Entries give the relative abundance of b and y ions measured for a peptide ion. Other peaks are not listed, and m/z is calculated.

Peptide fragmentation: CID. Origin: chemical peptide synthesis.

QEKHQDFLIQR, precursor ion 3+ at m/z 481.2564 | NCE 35
152.0924	1	y2²⁺
175.1190	76	y1
208.6344	23	y3²⁺
258.1085	29	b2
262.1348	37	b4²⁺
265.1765	31	y4²⁺
303.1775	336	y2
326.1641	43	b5²⁺
338.7107	90	y5²⁺
383.6776	149	b6²⁺
386.2034	6	b3
416.2616	999	y3
457.2118	98	b7²⁺
460.2534	353	y7²⁺
513.7538	95	b8²⁺
523.2623	26	b4
528.7829	298	y8²⁺
529.3456	989	y4
570.2958	28	b9²⁺
592.8304	239	y9²⁺
634.3251	65	b10²⁺
651.3209	15	b5
657.3517	35	y10²⁺
676.4141	968	y5
766.3478	8	b6
791.4410	317	y6
913.4163	1	b7
919.4996	55	y7
1026.5004	1	b8
1056.5585	2	y8

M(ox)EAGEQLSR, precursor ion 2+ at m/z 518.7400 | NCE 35
175.1190	43	y1
252.1505	2	y4²⁺
262.1510	271	y2
277.0853	361	b2
345.1825	3	y6²⁺
348.1224	470	b3
375.2350	193	y3
380.7010	29	y7²⁺
405.1439	44	b4
445.2223	6	y8²⁺
503.2936	273	y4
534.1865	59	b5
632.3362	127	y5
662.2450	54	b6
689.3577	954	y6
760.3948	999	y7
775.3291	107	b7
862.3611	35	b8
889.4374	62	y8

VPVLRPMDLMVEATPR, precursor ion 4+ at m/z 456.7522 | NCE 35
175.1190	12	y1
187.1133	3	y3²⁺
197.1284	26	b2
222.6319	4	y4²⁺
272.1717	24	y2
283.1947	6	b5²⁺
287.1532	10	y5²⁺
296.1969	6	b3
336.6874	13	y6²⁺
373.2194	24	y3
397.2413	2	b7²⁺
402.2076	3	y7²⁺
409.2809	8	b4
444.2565	69	y4
458.7497	1	y8²⁺
472.5760	3	y12³⁺
510.2707	2	y13³⁺
511.2968	245	b9²⁺
516.2631	3	y9²⁺
543.2935	7	y14³⁺
565.3820	14	b5
573.2991	35	y5
575.6444	5	y15³⁺
576.8170	999	b10²⁺
626.3513	325	b11²⁺
630.3098	2	y11²⁺
662.4348	6	b6
672.3675	4	y6
690.8726	81	b12²⁺
708.3604	1	y12²⁺
726.3911	11	b13²⁺
793.4753	2	b7
814.4366	1	y14²⁺
825.4413	7	b15²⁺
908.5023	2	b8
916.4921	1	y8
1021.5863	20	b9
1152.6268	12	b10

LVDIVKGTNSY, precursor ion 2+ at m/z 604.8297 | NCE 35
182.0812	51	y1
213.1598	234	b2
269.1132	123	y2
328.1867	355	b3
335.1638	1	y6²⁺
363.2314	1	b7²⁺
383.1561	147	y3
441.2400	323	y8²⁺
441.2708	323	b4
470.7767	23	b9²⁺
484.2038	14	y4
498.7535	53	y9²⁺
514.2928	326	b10²⁺
540.3392	422	b5
541.2253	337	y5
548.2877	18	y10²⁺
668.4341	158	b6
669.3203	494	y6
725.4556	22	b7
768.3887	677	y7
826.5033	317	b8
881.4727	169	y8
940.5462	199	b9
996.4996	999	y9
1027.5782	165	b10
1095.5681	16	y10

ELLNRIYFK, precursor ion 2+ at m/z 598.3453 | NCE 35
243.1339	127	b2
285.6679	1	y4²⁺
294.1812	647	y2
356.2180	29	b3
370.2267	13	b6²⁺
420.7400	112	y6²⁺
451.7584	45	b7²⁺
457.2445	416	y3
470.2609	49	b4
477.2820	418	y7²⁺
525.2925	51	b8²⁺
533.8240	564	y8²⁺
570.3286	452	y4
626.3621	169	b5
726.4297	91	y5
739.4461	394	b6
840.4727	322	y6
902.5094	999	b7
953.5567	330	y7
1049.5779	689	b8
1066.6407	31	y8

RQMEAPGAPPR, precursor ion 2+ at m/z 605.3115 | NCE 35
175.1190	31	y1
249.1452	6	y5²⁺
272.1717	30	y2
285.1670	28	b2
333.1901	31	y7²⁺
357.1736	30	b6²⁺
369.2245	244	y3
385.6843	34	b7²⁺
416.2075	66	b3
421.2029	38	b8²⁺
440.2616	42	y4
463.2317	8	y9²⁺
469.7293	40	b9²⁺
497.2831	91	y5
518.2557	115	b10²⁺
527.2609	28	y10²⁺
545.2501	611	b4
594.3358	219	y6
616.2872	144	b5
665.3729	656	y7
713.3399	7	b6
770.3614	106	b7
794.4155	81	y8
841.3985	999	b8
925.4560	213	y9
938.4512	40	b9
1035.5040	165	b10
1053.5146	345	y10

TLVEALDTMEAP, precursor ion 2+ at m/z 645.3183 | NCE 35
187.1077	15	y2
215.1390	51	b2
314.2074	168	b3
316.1503	8	y3
443.2500	329	b4
447.1908	13	y4
514.2871	999	b5
548.2385	9	y5
627.3712	349	b6
663.2654	3	y6
742.3981	2	b7
843.4458	33	b8
974.4863	3	b9
1103.5289	1	b10
1174.5660	7	b11